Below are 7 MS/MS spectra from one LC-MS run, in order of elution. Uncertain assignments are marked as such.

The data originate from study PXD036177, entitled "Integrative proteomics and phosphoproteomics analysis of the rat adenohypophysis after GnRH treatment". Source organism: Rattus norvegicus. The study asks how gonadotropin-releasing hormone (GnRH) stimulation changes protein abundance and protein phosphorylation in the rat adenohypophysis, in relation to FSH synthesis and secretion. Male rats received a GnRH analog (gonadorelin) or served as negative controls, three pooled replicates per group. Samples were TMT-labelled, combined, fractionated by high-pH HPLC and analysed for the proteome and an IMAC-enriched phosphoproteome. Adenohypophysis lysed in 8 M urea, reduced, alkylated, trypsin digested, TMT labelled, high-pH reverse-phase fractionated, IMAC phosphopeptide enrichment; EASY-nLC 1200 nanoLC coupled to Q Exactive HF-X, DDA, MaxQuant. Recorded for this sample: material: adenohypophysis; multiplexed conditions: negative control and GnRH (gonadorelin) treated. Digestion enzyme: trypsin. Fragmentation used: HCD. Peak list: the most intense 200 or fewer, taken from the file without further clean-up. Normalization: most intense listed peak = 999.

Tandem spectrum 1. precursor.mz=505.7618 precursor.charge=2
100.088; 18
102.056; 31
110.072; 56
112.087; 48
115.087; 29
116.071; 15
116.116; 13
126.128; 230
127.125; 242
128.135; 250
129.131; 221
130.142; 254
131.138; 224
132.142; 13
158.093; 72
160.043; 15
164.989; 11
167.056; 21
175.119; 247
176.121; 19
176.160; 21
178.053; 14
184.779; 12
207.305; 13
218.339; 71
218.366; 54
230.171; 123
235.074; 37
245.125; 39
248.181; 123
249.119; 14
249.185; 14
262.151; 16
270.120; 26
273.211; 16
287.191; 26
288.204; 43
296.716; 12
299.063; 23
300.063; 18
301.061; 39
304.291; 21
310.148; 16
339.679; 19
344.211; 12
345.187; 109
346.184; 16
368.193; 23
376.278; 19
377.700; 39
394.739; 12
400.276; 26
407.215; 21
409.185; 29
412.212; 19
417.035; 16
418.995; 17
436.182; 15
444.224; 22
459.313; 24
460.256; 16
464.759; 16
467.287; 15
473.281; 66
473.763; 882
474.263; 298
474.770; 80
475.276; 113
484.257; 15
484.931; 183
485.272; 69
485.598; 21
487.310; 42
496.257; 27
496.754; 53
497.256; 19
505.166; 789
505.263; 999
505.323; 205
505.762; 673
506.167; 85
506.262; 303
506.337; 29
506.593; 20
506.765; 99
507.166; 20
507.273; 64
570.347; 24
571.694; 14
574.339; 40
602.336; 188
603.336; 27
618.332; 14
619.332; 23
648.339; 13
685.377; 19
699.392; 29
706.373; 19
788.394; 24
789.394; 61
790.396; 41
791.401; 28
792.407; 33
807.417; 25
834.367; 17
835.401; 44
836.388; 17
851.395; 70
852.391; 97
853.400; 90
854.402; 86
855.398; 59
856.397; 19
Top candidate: (+229.16)-GSIDM(+15.99)SR, probability 50%; else other, probability 50%
Precursor neutral mass: 1009.509 Da
Peak identities:
imm R-17 112.087
reporter ion 126.128
reporter ion 127.125
reporter ion 128.135
reporter ion 129.131
reporter ion 130.142
reporter ion 131.138
reporter ion iso1 132.142
y1-17 158.093
y1 175.119
y1 iso1 176.121
cleaved tag 230.171
y2-17 245.125
y2 262.151
b1 287.191
y5-18^2+ 310.148
y3-64 345.187
y3 409.185
a3 459.313
prec-64^2+ 473.763
prec-64^2+ iso1 474.263
b3 487.310
prec-18^2+ 496.754
prec-18^2+ iso1 497.256
prec^2+ 505.762
prec^2+ iso1 506.262
prec^2+ iso2 506.765
a4 574.339
b4 602.336
b4 iso1 603.336
b5-64 685.377
b6 836.388

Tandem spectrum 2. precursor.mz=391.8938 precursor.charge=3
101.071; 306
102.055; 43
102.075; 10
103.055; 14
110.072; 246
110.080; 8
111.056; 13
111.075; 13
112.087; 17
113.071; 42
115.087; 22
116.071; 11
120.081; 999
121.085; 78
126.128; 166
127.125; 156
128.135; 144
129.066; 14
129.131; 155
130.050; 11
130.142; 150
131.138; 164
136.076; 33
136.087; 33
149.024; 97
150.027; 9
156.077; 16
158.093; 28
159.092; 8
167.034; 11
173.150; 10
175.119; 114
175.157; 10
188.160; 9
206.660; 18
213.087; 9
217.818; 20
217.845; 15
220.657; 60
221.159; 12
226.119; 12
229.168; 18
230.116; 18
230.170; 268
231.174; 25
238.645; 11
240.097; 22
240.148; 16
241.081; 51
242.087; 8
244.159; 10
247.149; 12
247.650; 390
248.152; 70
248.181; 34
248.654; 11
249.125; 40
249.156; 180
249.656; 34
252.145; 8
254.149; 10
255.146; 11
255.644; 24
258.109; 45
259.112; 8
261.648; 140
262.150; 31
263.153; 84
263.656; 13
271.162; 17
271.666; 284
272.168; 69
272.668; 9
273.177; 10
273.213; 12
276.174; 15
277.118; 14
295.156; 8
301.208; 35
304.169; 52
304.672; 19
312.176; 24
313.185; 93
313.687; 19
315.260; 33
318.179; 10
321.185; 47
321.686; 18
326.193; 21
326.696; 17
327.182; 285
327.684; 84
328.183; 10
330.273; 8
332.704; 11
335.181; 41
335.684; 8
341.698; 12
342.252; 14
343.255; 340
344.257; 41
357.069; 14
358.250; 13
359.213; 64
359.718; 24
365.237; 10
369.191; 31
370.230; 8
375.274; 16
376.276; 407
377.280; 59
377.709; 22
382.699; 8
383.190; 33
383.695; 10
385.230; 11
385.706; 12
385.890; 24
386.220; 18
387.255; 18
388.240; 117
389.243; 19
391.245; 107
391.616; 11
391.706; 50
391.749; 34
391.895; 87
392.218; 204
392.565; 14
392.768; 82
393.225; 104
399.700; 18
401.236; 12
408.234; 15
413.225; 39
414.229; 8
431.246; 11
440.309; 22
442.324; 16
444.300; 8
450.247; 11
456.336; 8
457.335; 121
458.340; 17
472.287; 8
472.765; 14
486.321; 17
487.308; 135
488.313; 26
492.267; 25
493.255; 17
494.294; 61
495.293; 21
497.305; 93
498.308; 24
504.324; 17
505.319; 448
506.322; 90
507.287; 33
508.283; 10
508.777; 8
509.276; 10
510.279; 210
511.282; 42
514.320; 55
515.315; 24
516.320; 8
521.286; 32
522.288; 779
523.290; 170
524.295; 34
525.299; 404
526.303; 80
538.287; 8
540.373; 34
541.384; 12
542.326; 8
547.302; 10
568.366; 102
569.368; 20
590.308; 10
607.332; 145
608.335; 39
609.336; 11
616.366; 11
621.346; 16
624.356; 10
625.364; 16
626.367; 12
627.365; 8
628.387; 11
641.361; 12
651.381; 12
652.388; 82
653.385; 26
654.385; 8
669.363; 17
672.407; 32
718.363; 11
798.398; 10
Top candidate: not identified
Precursor neutral mass: 1172.660 Da

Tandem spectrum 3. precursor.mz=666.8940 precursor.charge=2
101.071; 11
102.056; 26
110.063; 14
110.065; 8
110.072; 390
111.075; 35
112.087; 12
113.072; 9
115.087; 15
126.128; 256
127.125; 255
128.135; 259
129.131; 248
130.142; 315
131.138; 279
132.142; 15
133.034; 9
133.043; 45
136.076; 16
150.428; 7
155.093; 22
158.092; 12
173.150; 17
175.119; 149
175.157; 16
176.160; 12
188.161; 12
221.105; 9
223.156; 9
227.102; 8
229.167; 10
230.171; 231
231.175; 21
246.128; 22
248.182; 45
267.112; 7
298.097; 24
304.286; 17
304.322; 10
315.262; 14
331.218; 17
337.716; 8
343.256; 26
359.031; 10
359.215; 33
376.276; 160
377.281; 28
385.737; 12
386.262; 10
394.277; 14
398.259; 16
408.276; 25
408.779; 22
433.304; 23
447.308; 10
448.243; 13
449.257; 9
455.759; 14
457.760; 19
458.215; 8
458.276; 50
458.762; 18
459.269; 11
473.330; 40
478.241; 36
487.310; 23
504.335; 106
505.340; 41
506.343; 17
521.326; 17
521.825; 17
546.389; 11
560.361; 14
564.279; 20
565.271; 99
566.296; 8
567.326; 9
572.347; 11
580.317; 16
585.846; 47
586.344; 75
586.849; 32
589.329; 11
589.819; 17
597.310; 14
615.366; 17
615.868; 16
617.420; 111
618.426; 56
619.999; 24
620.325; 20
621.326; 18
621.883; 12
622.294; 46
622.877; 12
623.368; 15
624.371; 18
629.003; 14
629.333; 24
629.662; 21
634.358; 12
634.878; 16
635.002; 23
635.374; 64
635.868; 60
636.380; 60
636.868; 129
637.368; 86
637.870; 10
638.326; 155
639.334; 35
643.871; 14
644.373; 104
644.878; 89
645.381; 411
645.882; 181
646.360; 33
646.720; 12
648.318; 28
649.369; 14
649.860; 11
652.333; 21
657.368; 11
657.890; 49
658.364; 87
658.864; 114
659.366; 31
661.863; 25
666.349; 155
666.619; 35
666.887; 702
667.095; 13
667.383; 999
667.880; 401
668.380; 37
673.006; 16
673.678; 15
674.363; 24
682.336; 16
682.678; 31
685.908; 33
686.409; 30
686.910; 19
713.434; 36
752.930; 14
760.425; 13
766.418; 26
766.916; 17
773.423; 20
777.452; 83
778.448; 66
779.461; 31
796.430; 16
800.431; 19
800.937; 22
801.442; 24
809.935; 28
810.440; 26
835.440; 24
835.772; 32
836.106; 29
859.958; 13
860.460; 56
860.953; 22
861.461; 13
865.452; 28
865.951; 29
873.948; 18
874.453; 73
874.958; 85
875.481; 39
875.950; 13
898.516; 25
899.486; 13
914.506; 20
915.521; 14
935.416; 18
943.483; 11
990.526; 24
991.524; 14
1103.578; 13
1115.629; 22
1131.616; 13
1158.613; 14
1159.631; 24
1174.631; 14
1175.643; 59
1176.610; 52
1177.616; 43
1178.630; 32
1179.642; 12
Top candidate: (+229.16)-IDSEVSPK(+229.16), probability 55%; else other, probability 45%
Precursor neutral mass: 1331.773 Da
Peak identities:
imm E 102.056
reporter ion 126.128
reporter ion 127.125
reporter ion 128.135
reporter ion 129.131
reporter ion 130.142
reporter ion 131.138
reporter ion iso1 132.142
cleaved tag 230.171
cleaved tag iso1 231.175
a1 315.262
b1 343.256
y1 376.276
y1 iso1 377.281
y5-18^2+ 385.737
b2 458.276
y2 473.330
y3 560.361
a4 646.360
prec-18^2+ 657.890
b4 674.363
b5 773.423
b6 860.460
b6 iso1 861.461
y7 990.526
y7 iso1 991.524

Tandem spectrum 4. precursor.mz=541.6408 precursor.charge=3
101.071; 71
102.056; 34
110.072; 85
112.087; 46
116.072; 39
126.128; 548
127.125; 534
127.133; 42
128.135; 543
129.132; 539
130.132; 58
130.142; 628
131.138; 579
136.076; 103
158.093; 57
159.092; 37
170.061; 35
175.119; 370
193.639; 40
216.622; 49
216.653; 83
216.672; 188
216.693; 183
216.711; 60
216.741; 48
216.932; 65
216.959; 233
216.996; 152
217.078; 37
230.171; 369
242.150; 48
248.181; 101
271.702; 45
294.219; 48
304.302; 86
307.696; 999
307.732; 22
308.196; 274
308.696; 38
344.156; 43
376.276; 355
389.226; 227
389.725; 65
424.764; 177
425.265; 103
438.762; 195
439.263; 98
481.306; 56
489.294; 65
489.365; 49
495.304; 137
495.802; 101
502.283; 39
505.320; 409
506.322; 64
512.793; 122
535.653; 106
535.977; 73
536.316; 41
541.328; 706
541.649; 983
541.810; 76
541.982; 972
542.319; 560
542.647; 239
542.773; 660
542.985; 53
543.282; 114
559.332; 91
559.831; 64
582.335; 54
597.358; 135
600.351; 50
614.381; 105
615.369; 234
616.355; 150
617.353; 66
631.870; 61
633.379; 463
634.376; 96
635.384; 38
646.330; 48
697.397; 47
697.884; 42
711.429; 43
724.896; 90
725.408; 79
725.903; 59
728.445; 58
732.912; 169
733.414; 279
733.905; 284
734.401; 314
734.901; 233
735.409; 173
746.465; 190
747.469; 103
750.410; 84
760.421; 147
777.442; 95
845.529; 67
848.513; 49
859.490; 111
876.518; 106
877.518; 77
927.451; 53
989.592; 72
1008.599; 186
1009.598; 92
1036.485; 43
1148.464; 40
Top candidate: (+229.16)-K(+229.16)NFEWVADR, probability 55%; else other, probability 45%
Precursor neutral mass: 1621.901 Da
Peak identities:
imm E 102.056
imm R-17 112.087
reporter ion 126.128
reporter ion 127.125
reporter ion 127.133
reporter ion 128.135
reporter ion 129.132
reporter ion 130.132
reporter ion 130.142
reporter ion 131.138
y1-17 158.093
imm W 159.092
y1 175.119
cleaved tag 230.171
b1^2+ 294.219
y3-17 344.156
b4^2+ 489.294
b5^2+ 582.335
b6^2+ 631.870
y5 646.330
b8^2+ 724.896
y8 1036.485

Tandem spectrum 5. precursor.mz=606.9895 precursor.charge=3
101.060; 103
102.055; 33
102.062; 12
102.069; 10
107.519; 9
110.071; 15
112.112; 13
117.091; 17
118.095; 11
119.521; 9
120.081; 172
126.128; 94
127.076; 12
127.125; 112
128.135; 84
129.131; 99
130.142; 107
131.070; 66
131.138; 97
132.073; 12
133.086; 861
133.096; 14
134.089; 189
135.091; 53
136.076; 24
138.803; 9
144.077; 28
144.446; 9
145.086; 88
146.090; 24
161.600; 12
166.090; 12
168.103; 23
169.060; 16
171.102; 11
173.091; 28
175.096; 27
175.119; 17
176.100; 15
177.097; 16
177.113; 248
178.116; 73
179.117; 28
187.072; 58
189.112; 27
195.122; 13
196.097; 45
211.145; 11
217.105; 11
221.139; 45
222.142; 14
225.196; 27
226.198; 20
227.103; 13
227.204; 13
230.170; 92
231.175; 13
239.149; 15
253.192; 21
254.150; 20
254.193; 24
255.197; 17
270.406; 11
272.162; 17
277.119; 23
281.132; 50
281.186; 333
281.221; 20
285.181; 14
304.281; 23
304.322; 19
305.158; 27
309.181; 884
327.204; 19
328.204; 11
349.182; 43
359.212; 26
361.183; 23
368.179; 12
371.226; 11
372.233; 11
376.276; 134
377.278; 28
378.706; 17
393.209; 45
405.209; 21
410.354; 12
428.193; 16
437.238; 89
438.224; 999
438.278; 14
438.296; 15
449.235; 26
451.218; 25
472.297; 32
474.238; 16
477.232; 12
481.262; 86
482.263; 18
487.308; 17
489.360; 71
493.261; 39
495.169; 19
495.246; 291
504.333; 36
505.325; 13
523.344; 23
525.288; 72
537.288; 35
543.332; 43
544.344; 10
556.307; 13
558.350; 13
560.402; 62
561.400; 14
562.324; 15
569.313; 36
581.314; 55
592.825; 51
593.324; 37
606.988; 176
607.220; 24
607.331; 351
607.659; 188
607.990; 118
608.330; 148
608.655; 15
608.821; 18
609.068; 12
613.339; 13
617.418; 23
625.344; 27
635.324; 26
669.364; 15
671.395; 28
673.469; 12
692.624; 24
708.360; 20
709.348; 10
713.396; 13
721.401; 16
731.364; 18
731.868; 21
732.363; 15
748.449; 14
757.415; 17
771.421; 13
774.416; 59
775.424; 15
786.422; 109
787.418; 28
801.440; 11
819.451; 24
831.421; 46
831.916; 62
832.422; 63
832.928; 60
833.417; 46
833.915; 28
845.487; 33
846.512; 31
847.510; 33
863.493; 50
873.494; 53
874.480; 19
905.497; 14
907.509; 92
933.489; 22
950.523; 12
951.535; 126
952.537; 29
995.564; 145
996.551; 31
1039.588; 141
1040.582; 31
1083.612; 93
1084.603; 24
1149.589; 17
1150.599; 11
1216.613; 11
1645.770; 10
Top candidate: no peptide assigned
Precursor neutral mass: 1817.947 Da

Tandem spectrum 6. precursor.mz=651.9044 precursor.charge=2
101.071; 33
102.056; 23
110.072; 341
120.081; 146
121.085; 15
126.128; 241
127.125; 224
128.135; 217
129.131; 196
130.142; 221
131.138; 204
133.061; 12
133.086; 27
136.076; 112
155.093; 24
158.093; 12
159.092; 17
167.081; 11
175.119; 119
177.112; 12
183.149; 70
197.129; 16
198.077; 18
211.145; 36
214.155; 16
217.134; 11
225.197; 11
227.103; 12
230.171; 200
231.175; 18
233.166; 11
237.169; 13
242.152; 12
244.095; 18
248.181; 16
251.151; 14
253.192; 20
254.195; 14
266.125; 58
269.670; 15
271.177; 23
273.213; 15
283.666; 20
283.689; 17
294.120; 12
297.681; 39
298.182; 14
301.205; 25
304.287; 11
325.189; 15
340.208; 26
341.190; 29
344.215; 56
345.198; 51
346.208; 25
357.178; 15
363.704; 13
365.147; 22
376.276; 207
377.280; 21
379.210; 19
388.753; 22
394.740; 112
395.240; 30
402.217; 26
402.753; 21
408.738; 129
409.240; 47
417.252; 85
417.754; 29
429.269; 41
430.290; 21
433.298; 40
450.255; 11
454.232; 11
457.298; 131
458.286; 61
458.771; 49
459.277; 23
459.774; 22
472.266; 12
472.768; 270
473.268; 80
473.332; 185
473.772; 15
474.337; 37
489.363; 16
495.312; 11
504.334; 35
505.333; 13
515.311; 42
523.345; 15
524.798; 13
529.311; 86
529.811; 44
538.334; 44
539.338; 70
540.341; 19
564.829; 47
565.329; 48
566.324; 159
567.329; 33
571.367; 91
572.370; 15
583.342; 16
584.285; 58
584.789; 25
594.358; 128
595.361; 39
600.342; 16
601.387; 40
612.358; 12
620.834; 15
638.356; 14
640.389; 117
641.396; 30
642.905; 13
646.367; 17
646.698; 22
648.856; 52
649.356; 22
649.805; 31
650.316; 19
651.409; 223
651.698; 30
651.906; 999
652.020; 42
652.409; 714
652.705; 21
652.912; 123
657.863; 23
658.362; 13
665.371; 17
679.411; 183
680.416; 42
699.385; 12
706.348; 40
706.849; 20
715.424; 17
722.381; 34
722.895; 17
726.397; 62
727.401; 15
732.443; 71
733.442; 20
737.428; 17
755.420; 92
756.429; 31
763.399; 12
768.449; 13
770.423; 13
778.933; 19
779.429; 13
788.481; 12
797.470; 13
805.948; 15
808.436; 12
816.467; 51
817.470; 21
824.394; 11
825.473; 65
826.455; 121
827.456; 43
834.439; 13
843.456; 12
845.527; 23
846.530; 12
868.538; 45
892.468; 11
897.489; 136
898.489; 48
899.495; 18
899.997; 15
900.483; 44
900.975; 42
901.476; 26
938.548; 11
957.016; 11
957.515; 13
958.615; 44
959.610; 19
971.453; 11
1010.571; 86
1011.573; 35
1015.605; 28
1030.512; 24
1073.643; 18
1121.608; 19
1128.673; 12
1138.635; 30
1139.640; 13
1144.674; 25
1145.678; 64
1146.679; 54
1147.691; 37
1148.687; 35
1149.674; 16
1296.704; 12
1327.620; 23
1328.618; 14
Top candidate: (+229.16)-DLLPSLFLR, probability 80%; else other, probability 20%
Precursor neutral mass: 1301.794 Da
Peak identities:
imm F 120.081
imm F iso1 121.085
reporter ion 126.128
reporter ion 127.125
reporter ion 128.135
reporter ion 129.131
reporter ion 130.142
reporter ion 131.138
y1-17 158.093
y1 175.119
cleaved tag 230.171
cleaved tag iso1 231.175
y2-17 271.177
b1 345.198
a2 430.290
b2 458.286
b3 571.367
b3 iso1 572.370
prec-18^2+ 642.905
prec^2+ 651.906
prec^2+ iso1 652.409
prec^2+ iso2 652.912
y6 732.443
y6 iso1 733.442
y7 845.527
y7 iso1 846.530
b6 868.538
y8 958.615
y8 iso1 959.610
b7 1015.605
Probable co-eluting peptide: (+229.16)-AQHLHQLAADTYK(+229.16), 3+, precursor 652.04. Ions: y1 376.276, b2 429.269, y2 539.338, b3 566.324, y3 640.389, b4 679.411, y4 755.420, b5 816.467, y5 826.455, y6 897.489, y7 1010.571, y8 1138.635

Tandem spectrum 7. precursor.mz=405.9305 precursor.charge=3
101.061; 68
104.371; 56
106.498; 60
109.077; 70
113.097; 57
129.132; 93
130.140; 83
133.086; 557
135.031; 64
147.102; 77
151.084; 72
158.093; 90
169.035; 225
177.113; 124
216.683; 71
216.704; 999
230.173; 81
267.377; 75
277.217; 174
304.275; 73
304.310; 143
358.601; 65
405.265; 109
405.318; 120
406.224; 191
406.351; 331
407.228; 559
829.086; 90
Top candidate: not identified
Precursor neutral mass: 1214.770 Da